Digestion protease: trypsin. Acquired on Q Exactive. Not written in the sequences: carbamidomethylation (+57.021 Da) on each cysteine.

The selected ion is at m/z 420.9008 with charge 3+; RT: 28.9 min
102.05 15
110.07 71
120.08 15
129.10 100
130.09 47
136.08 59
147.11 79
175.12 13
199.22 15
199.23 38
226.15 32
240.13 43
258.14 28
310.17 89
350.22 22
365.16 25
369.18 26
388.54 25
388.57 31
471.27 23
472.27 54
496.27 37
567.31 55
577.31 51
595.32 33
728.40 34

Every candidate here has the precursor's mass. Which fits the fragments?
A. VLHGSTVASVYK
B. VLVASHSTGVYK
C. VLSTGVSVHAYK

Candidate A, VLHGSTVASVYK.

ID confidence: 99%
Peaks accounted for: {"y1": 147.11, "y2": 310.17, "y4": 496.27, "y5": 567.31, "b3": 350.22, "b6": 595.32, "y1-H2O": 129.10, "y1-NH3": 130.09, "b6-H2O": 577.31, "int(VAS-H2O)": 240.13, "int(VAS)": 258.14, "imm(H)": 110.07, "imm(Y)": 136.08}